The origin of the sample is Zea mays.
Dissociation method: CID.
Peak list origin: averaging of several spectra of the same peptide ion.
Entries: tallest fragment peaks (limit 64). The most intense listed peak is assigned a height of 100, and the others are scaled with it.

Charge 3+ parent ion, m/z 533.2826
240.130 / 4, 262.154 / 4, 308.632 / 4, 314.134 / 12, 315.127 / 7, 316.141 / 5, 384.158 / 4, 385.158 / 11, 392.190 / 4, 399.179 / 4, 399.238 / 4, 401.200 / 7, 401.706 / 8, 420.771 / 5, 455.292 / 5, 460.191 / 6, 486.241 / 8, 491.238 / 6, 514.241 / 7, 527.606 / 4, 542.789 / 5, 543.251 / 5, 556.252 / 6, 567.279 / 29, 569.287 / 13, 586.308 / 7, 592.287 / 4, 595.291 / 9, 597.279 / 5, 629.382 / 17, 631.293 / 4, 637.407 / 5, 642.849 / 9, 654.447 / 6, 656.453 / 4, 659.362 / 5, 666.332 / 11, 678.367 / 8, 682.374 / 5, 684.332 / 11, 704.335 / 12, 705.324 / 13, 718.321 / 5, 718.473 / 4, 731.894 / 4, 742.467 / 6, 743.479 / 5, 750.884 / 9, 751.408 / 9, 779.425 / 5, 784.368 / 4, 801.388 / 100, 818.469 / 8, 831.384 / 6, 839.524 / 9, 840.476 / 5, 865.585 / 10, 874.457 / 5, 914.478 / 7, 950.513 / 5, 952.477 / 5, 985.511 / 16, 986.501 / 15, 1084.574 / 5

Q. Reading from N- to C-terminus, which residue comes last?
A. That is arginine (R).

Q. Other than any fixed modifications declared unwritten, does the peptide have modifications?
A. No, none.

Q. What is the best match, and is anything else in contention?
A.
1) PTDLSVAIPHGTYAR, 99%

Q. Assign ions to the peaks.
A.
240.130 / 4 ?, 262.154 / 4 ?, 308.632 / 4 ?, 314.134 / 12 b3, 315.127 / 7 ?, 316.141 / 5 internal DLS, 384.158 / 4 ?, 385.158 / 11 ?, 392.190 / 4 y3-NH3, 399.179 / 4 ?, 399.238 / 4 ?, 401.200 / 7 y7++, 401.706 / 8 ?, 420.771 / 5 ?, 455.292 / 5 ?, 460.191 / 6 ?, 486.241 / 8 ?, 491.238 / 6 ?, 514.241 / 7 b5, 527.606 / 4 p-NH3+++, 542.789 / 5 y10++, 543.251 / 5 ?, 556.252 / 6 ?, 567.279 / 29 y5, 569.287 / 13 ?, 586.308 / 7 y11++, 592.287 / 4 ?, 595.291 / 9 ?, 597.279 / 5 ?, 629.382 / 17 ?, 631.293 / 4 ?, 637.407 / 5 ?, 642.849 / 9 y12++, 654.447 / 6 ?, 656.453 / 4 ?, 659.362 / 5 ?, 666.332 / 11 b7-H2O, 678.367 / 8 ?, 682.374 / 5 ?, 684.332 / 11 b7, 704.335 / 12 y6, 705.324 / 13 ?, 718.321 / 5 ?, 718.473 / 4 ?, 731.894 / 4 ?, 742.467 / 6 ?, 743.479 / 5 ?, 750.884 / 9 y14++, 751.408 / 9 ?, 779.425 / 5 b8-H2O, 784.368 / 4 y7-NH3, 801.388 / 100 y7, 818.469 / 8 ?, 831.384 / 6 ?, 839.524 / 9 ?, 840.476 / 5 ?, 865.585 / 10 ?, 874.457 / 5 ?, 914.478 / 7 y8, 950.513 / 5 ?, 952.477 / 5 ?, 985.511 / 16 y9, 986.501 / 15 y9 13C, 1084.574 / 5 y10

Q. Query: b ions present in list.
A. b3, b5 and b7.

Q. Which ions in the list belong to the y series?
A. y5, y6, y7, y8, y9, y10, y11, y12 and y14.

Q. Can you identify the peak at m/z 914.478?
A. m/z 914.478 is due to y8, that is, the last 8 residues (IPHGTYAR), charge 1+.